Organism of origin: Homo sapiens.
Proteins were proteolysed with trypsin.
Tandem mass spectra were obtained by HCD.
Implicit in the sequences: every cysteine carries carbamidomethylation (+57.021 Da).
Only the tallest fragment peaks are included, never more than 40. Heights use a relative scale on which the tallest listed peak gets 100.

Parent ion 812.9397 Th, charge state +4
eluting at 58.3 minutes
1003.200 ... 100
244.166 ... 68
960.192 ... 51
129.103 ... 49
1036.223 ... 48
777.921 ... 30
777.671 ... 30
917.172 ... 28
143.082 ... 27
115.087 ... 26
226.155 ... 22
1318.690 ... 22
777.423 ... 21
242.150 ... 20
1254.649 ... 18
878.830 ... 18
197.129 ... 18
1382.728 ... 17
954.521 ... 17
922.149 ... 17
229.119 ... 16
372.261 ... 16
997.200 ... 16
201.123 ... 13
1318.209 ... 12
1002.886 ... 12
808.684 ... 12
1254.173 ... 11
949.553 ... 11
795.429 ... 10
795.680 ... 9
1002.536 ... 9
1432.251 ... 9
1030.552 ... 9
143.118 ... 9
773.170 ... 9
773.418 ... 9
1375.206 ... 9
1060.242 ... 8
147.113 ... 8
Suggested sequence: AAVEEDAYSRMKLVLRWYLSGFYKKPK
Confidence: fairly high, 90%
Molecular formula: C152H234N38O39S; Share of listed intensity explained: 73%; Species: Homo sapiens; Neutral mass: 3247.730 Da; Order not shown by the fragments: A7-K12, L13-Y23
Ions assigned: y1 +K 147.113, y2 +P 244.166, y3 +K 372.261, y15(2+) 949.553, y21(3+) 878.830, y22(3+) +D 917.172, y23(3+) +E 960.192, y24(3+) +E 1003.200, y25(3+) +V 1036.223, y25(4+) 777.423, b2 +AA 143.082, b3 +V 242.150, b23(2+) 1375.206, b25(3+) +KK 1002.536, y1-H2O 129.103, y2-H2O 226.155, a2 115.087, parent-NH3(4+) 808.684, int. LS 201.123, int. VE 229.119, y25(4+) iso1 777.671, y25(4+) iso2 777.921